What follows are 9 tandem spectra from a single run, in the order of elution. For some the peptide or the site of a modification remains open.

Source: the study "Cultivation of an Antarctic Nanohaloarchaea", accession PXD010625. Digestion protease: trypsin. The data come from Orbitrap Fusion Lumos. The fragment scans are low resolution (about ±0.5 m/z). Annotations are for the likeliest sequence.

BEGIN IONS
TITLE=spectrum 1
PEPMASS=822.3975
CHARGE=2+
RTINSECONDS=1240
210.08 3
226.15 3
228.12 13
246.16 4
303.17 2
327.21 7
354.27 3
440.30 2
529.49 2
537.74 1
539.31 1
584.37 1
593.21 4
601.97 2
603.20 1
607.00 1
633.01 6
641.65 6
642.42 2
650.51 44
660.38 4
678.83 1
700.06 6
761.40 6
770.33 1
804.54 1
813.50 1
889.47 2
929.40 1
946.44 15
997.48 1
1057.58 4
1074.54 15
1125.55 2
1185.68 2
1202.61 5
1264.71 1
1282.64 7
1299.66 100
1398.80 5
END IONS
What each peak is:
  228.12 b2-H2O
  246.16 b2
  303.17 y2
  327.21 b3-H2O
  440.30 y3
  601.97 y10 2+
  650.51 y11 2+
  660.38 y5
  700.06 y12 2+
  761.40 y6
  889.47 y7
  946.44 y8
  1057.58 y9-NH3
  1074.54 y9
  1185.68 y10-NH3
  1202.61 y10
  1282.64 y11-NH3
  1299.66 y11
  1398.80 y12
Candidate: [Carbamidomethyl]-STVPQQGQTGYHQR
ID confidence: 0.70
Other candidates: another sequence or form - 0.30

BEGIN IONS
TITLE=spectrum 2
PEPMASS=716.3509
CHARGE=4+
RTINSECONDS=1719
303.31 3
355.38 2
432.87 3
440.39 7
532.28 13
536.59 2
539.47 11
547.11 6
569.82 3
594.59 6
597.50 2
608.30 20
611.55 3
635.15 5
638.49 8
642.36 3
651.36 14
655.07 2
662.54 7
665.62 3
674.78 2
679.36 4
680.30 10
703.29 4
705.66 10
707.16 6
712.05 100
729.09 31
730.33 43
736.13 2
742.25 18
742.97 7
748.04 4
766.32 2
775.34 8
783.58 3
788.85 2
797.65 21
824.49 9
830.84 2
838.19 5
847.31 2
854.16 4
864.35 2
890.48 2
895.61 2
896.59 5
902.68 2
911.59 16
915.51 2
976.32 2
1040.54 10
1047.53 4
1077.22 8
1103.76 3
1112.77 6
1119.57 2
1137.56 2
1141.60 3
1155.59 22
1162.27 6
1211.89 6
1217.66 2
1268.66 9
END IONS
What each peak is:
  303.31 y3
  440.39 y4
  532.28 b14 3+
  539.47 y5
  608.30 b16 3+
  638.49 y6
  651.36 b17 3+
  680.30 b18 3+
  705.66 y20-H2O 3+
  729.09 b13 2+
  730.33 b6
  742.25 b20 3+
  797.65 b14 2+
  824.49 y8
  838.19 y16 2+
  895.61 y17 2+
  911.59 y9 or b16 2+
  1040.54 y10
  1077.22 b19 2+
  1112.77 b20 2+
  1137.56 y11-H2O
  1155.59 y11
  1162.27 b21 2+
  1268.66 y12
Candidate: TDRLEDARDDGLVHLDESDAVVHGAR via the M+1 peak
ID confidence: 0.99
Theoretical neutral mass: 2860.3700 Da
Share of listed intensity explained: 56%

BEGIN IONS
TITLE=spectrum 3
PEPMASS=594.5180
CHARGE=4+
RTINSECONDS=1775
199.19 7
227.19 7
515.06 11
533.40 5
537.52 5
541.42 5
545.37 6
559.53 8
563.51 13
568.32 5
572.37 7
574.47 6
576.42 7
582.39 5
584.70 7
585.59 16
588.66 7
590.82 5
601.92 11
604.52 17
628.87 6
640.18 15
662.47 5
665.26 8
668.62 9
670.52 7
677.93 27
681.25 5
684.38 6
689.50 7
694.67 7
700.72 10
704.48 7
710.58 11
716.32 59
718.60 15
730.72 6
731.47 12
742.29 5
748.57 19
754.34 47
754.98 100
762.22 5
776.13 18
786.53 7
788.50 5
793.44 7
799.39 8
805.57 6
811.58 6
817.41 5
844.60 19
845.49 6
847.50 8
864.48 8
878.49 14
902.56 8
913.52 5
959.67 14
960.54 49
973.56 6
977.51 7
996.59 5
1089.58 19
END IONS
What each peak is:
  563.51 y14 3+
  572.37 b5
  601.92 y15 3+
  604.52 y10 2+
  640.18 y16 3+
  665.26 y5
  668.62 y11 2+
  677.93 y17 3+
  716.32 y18 3+
  718.60 y12 2+
  754.34 y19 3+
  762.22 y6-H2O
  776.13 y13 2+
  844.60 y14 2+
  959.67 y16 2+
  1089.58 y9-NH3
Candidate: IDDLDDHDVETIRGDMTEER via the M+1 peak
ID confidence: 0.99
Theoretical neutral mass: 2373.0390 Da
Share of listed intensity explained: 38%

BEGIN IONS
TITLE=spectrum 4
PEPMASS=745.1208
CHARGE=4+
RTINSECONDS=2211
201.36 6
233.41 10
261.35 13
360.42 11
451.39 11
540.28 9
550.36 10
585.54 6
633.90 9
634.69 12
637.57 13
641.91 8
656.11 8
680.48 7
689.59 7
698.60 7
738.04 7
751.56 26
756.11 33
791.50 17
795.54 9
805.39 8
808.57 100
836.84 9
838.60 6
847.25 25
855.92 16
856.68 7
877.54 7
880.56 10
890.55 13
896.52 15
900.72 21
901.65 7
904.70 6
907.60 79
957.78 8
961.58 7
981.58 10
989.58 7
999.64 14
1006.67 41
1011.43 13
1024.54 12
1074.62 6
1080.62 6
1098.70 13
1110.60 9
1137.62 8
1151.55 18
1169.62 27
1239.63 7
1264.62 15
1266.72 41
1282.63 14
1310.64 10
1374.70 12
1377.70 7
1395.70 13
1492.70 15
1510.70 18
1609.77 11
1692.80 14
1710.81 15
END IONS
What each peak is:
  451.39 y3
  550.36 y4
  633.90 y11 2+
  637.57 y5
  641.91 b12 2+
  689.59 b13-H2O 2+
  698.60 b13 2+
  751.56 y6
  756.11 b14 2+
  791.50 y14 2+ or y7-NH3
  805.39 b15 2+
  808.57 y7
  855.92 b16 2+
  890.55 y8-NH3
  907.60 y8
  989.58 y9-NH3
  1006.67 y9
  1151.55 b11-H2O
  1169.62 y10 or b11
  1264.62 b12-H2O
  1266.72 y11
  1282.63 b12
  1377.70 b13-H2O
  1395.70 b13
  1492.70 b14-H2O
  1510.70 b14
  1609.77 b15
  1710.81 b16
Candidate: EAAEETTNHGELLDVTPYVVGNSVYLR via the M+1 peak
ID confidence: 0.99
Theoretical neutral mass: 2975.4512 Da
Share of listed intensity explained: 62%

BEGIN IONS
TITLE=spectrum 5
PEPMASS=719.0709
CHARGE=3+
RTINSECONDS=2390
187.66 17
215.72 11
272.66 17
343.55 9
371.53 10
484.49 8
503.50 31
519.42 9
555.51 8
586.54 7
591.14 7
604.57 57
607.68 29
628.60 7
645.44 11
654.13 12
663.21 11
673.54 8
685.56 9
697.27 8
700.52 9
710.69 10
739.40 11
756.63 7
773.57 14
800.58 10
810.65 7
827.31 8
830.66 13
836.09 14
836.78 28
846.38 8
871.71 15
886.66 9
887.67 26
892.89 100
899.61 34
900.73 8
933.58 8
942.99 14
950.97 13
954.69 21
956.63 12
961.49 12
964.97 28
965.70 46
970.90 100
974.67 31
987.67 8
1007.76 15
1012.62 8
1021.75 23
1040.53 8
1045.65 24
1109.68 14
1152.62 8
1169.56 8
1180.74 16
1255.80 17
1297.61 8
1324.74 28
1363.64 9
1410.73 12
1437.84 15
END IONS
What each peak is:
  484.49 b5
  503.50 y5
  555.51 b10 2+
  586.54 y6-H2O
  591.14 b11 2+
  604.57 y6
  654.13 b13-H2O 2+
  663.21 b13 2+
  700.52 y7-NH3
  710.69 b14-H2O 2+
  800.58 b7
  830.66 y8
  836.09 y16 2+
  887.67 y9
  892.89 y17 2+
  899.61 b8
  900.73 b8 iso1
  956.63 y10-H2O
  970.90 y19 2+
  974.67 y10
  1045.65 y11
  1109.68 b10
  1180.74 b11
  1255.80 y13
  1324.74 b13
  1437.84 b14
Candidate: DVGVIC[Carbamidomethyl]RVPLASGLLTGALSR via the M+1 peak
ID confidence: 0.90
Theoretical neutral mass: 2153.1991 Da
Share of listed intensity explained: 56%

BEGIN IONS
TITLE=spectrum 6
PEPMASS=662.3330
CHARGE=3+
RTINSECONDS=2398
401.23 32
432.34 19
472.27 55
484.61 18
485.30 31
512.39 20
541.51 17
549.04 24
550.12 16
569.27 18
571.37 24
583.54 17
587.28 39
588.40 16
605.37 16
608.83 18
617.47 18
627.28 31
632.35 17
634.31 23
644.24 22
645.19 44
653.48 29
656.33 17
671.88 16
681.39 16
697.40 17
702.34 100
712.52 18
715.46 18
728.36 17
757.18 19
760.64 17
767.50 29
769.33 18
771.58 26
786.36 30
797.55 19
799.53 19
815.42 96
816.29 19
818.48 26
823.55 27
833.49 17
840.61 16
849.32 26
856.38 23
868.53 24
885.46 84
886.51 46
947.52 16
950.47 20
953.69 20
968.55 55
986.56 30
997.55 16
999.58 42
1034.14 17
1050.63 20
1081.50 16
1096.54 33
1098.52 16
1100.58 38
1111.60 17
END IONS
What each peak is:
  401.23 y3 or b4
  472.27 y4
  569.27 y5-H2O
  587.28 y5
  588.40 y5 iso1
  702.34 y6
  769.33 b7-NH3
  786.36 b7
  815.42 y7
  816.29 y7 iso1
  885.46 b8
  986.56 b9
  999.58 y9
  1100.58 y10
Candidate: ADTIQE[Carbamidomethyl]AVTLALDDAPER
ID confidence: 0.40
Other candidates: AD[Carbamidomethyl]TIQEAVTLALDDAPER - 0.20; [Carbamidomethyl]-ADTIQEAVTLALDDAPER - 0.15; another sequence or form - 0.25
These differ only in where the modification sits.

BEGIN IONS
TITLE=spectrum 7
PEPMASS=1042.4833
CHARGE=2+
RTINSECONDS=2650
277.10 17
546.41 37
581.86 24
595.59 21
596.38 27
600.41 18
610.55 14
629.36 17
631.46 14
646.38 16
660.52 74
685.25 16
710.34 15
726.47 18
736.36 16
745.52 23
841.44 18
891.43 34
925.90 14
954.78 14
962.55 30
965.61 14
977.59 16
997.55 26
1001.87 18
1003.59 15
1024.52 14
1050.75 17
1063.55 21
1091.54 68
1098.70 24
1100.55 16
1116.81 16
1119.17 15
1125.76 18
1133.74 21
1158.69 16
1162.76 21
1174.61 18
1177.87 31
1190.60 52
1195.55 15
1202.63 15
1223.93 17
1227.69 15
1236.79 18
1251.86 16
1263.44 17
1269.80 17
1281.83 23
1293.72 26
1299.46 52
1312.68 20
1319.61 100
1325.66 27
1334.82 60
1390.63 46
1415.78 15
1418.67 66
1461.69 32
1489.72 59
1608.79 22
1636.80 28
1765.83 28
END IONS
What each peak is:
  546.41 b10 2+
  600.41 b6
  660.52 b12 2+
  745.52 b14 2+ or b7-H2O
  891.43 b8
  962.55 b9
  1063.55 a10
  1091.54 b10
  1174.61 y11-H2O
  1190.60 b11
  1319.61 b12
  1418.67 b13
  1489.72 b14
  1608.79 a15
  1636.80 b15
  1765.83 b16
Candidate: GAADREYQAEVEVAFELEG via the M+1 peak
ID confidence: 0.99
Theoretical neutral mass: 2081.9542 Da
Share of listed intensity explained: 41%

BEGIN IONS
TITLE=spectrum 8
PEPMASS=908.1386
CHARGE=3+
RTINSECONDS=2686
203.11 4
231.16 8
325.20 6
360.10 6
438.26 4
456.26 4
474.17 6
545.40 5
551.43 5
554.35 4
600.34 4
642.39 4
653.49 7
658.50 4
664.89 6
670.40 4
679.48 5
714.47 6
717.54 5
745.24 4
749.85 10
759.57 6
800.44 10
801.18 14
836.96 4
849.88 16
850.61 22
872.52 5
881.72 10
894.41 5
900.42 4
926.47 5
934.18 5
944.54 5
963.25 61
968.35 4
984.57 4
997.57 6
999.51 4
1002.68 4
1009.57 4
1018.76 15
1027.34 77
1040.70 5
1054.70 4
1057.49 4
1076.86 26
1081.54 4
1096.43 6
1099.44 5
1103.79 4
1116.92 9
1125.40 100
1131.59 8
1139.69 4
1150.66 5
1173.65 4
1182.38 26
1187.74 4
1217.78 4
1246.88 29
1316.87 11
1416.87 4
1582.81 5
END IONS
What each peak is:
  203.11 a2
  231.16 b2
  360.10 b3
  474.17 b4
  600.34 y10 2+
  664.89 y11 2+
  670.40 b6
  714.47 y12 2+
  749.85 y13 2+
  800.44 y14 2+
  849.88 y15 2+
  881.72 b17-H2O 2+
  894.41 b8-NH3
  926.47 y7-NH3
  963.25 y17 2+
  997.57 y8-NH3
  1027.34 y18 2+
  1076.86 y19 2+
  1081.54 b20 2+
  1116.92 y20-NH3 2+
  1125.40 y20 2+
  1182.38 y21 2+
  1246.88 y22 2+
  1582.81 y14-NH3
Candidate: TEENPVQILVTAVENAAPREE[Carbamidomethyl]TVR
ID confidence: 0.40
Other candidates: TEENPVQILVTAVENAAPRE[Carbamidomethyl]ETVR - 0.30; another sequence or form - 0.30
These differ only in where the modification sits.

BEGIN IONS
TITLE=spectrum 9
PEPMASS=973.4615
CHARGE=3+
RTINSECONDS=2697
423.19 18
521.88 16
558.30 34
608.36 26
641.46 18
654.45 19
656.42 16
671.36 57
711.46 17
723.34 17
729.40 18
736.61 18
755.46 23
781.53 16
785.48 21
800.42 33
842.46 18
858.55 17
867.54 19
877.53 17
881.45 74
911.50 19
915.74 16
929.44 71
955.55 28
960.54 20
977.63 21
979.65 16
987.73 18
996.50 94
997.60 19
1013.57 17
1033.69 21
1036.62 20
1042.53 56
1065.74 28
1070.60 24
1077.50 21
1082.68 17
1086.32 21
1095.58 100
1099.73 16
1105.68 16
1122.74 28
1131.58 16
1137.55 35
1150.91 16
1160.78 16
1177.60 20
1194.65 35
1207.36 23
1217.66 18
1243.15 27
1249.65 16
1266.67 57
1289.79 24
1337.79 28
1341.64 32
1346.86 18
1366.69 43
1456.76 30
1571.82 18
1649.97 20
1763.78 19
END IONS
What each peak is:
  558.30 b5
  608.36 y5
  671.36 b6
  723.34 y6
  800.42 b7
  881.45 y8
  911.50 b8-H2O
  929.44 b8
  996.50 y9
  997.60 y9 iso1
  1042.53 b9
  1077.50 y10-H2O
  1095.58 y10
  1137.55 b10-H2O
  1177.60 y11-NH3
  1194.65 y11
  1341.64 y12
  1456.76 y13
  1763.78 y16
Candidate: [Carbamidomethyl]-VTADNIEELISGYDFVVDGTDNFATR
ID confidence: 0.70
Other candidates: another sequence or form - 0.30